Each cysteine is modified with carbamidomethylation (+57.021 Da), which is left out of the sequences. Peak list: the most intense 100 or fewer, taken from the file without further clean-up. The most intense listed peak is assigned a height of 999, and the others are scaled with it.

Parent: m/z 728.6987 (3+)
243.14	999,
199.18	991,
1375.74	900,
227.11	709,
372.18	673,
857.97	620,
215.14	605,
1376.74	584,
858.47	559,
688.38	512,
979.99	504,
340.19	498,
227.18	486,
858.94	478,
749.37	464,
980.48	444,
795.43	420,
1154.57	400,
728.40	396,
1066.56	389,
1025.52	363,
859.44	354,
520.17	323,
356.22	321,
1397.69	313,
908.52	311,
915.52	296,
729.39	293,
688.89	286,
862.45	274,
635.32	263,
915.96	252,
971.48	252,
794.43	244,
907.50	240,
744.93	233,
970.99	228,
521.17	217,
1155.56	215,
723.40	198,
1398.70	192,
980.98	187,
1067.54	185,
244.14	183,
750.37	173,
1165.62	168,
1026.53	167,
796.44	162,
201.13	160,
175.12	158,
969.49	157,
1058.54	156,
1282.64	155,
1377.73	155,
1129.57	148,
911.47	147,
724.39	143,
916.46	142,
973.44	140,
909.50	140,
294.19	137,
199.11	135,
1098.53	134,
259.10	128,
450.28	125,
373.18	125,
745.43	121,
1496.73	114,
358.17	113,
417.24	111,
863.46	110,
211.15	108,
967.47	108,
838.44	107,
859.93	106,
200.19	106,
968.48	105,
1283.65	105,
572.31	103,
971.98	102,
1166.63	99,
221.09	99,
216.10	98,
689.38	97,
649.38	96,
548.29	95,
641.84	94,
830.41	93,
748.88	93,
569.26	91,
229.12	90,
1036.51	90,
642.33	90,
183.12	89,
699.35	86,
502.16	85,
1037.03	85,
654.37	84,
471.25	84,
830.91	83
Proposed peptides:
  HACSLFQELESDIQLTHR (prob. 90%)
Molecular formula: C93H146N28O31S
Backbone bonds with an ion: 6 of 17
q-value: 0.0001
Protein match: Actin remodeling regulator NHS (NHS, Q6T4R5)
Position in protein: 145-162
Species: Homo sapiens
Observed mass: 2183.074 Da
Identified fragments: 175.12: y1 | 569.26: b5 | 654.37: y5 | 969.49: y8 | 973.44: b8 | 979.99: y16-NH3^2 | 980.48: y16-NH3^2 M+1 | 980.98: y16-NH3^2 M+2 | 1098.53: y9
Probably mixed in: IEEVPELPLVVEDKVEGYK/3 at m/z 729.07, with 243.14: b2 | 372.18: b3 | 471.25: b4 | 838.44: y7 | 1165.62: y10

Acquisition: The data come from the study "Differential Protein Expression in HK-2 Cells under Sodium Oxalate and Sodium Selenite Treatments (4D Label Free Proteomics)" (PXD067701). The specimen is from Homo sapiens. Sample details: strain: HK-2; material: cells. Enzymatic digestion was performed using trypsin. Spectra from Q Exactive, fragmentation method HCD.